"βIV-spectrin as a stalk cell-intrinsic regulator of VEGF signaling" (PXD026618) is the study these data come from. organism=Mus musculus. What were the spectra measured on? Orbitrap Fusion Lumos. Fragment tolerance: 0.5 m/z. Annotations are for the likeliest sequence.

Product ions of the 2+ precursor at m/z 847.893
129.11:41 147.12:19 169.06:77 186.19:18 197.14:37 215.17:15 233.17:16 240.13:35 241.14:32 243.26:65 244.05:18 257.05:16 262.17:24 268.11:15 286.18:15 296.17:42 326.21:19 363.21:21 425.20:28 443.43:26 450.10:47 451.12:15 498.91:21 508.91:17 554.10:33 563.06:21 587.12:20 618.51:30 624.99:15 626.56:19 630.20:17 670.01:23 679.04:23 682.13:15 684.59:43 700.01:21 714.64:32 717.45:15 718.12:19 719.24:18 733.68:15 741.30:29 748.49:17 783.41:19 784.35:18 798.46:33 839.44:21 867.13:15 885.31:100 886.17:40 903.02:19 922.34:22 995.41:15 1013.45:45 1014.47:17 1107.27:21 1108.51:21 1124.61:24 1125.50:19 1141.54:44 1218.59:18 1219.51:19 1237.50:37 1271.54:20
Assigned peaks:
- y2 +SR, 262.17
- y3 +T, 363.21
- y4 +S, 450.10
- y5 +H, 587.12
- y6 +P, 684.59
- y7 +G, 741.30
- y8 +G, 798.46
- y9 +S, 885.31
- y9 2+, 443.43
- y10 +Q, 1013.45
- y11 +Q, 1141.54
- b3 +[Gln->pyro-Glu]-QAL, 296.17
- b4 +E, 425.20
- b5 +E, 554.10
- b6 +Q, 682.13
- b14 2+, 717.45
- y10-H2O, 995.41
- a3, 268.11
- y4 isotope, 451.12
- y9 isotope, 886.17
- y10 isotope, 1014.47
Best hit: [Gln->pyro-Glu]-QALEEQQSGGPHSTSR [99%]
Modifications: cyclisation to pyroglutamate on the N-terminus
Theoretical neutral mass: 1693.7656 Da
Share of listed intensity explained: 39%
Bonds covered: 12 of 15
Source protein: Centrosome-associated protein CEP250 (Cep250, Q60952)
Location: 2193-2208
Taxon: Mus musculus
Precursor neutral mass: 1693.771 Da